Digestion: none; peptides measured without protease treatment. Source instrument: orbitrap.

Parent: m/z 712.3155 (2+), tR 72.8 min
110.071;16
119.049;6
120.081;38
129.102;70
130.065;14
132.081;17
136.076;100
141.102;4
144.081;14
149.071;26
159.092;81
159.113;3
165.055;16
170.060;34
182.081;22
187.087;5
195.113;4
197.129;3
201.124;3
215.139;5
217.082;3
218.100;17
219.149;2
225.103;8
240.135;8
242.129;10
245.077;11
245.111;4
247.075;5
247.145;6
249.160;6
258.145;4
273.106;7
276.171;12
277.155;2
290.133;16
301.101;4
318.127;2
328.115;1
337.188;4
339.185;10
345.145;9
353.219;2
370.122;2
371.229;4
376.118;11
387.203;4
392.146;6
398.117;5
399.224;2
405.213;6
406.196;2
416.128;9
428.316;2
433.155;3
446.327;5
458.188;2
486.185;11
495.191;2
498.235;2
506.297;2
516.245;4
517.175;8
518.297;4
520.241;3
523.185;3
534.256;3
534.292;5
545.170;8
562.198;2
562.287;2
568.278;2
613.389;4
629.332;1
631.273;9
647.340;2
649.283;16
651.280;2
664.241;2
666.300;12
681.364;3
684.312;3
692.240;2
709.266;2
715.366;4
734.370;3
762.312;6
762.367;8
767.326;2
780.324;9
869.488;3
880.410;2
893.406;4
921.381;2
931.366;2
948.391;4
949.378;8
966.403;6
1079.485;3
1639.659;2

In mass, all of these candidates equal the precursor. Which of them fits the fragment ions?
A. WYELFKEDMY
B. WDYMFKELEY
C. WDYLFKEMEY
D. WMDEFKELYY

It's D: WMDEFKELYY.

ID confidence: 0.99
Matched peaks:
136.08,immonium Y
159.09,immonium W
120.08,immonium F
182.08,y1
290.13,a2
376.12,MDE internal
345.15,y2
949.38,b7-NH3
966.40,b7
392.15,DEF internal
405.21,EFK internal
534.29,KELY internal
371.23,KEL internal
948.39,b7-H2O
715.37,y5
387.20,EFK-H2O internal
518.30,FKEL internal
523.19,MDEF internal
1079.49,b8
534.26,EFKE internal
433.16,b3
520.24,DEFK internal
318.13,b2
562.20,b4
353.22,KEL-H2O internal
709.27,b5
406.20,ELY internal